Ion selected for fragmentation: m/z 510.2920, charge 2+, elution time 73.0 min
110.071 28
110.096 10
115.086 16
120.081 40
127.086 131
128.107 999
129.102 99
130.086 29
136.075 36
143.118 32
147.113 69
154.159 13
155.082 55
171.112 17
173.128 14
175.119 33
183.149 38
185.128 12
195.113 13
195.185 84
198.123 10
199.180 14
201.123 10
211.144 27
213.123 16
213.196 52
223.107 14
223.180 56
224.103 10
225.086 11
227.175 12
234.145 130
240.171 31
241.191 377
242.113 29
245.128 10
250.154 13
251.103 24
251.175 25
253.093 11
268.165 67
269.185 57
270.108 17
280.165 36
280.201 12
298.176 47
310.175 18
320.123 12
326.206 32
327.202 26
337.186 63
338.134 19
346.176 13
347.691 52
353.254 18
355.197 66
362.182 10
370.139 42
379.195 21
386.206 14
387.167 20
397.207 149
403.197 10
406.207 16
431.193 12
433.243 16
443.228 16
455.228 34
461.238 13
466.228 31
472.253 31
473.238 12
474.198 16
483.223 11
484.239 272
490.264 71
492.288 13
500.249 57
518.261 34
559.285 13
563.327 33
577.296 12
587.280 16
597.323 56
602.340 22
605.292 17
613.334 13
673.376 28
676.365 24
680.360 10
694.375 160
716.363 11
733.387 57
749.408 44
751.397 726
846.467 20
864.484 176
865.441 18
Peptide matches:
1. [Acetyl]-ILGPLSYSK: 99%
Modified residues: acetylation on the N-terminus
Theoretical neutral mass: 1018.5699 Da
Cleavages seen: 8 of 8
Neutral mass: 1018.569 Da
Stretches of unproven order: none
Peak assignments:
128.107,a1
751.397,y7
241.191,a2
484.239,y4
864.484,y8
694.375,y6
397.207,y3
127.086,internal GP-CO
234.145,y2
129.102,y1-H2O
147.113,y1
268.165,internal LGP
355.197,internal GPLS
269.185,b2
733.387,y7-H2O
597.323,y5
155.082,internal GP
347.691,y6 2+
298.176,internal PLS
183.149,internal PL-CO
280.165,internal PLS-H2O
136.075,Imm-Y
326.206,b3
143.118,internal LG-CO
466.228,y4-H2O
130.086,y1-NH3
211.144,internal PL
251.175,b2-H2O
251.103,internal SY
676.365,y6-H2O
379.195,y3-H2O
846.467,y8-H2O
338.134,internal SYS
171.112,internal LG
173.128,internal LS-CO
223.107,internal SY-CO
461.238,internal PLSY
320.123,internal SYS-H2O
201.123,internal LS

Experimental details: This one is from Homo sapiens. Sample conditions: clinical group: histologically normal; time: adult; material: rectum; extract: SDS-PAGE gel protein fractionation; method: gel fractionation, LTQ Orbitrap Elite; fraction: 14. The protease used was trypsin. Acquired with HCD fragmentation.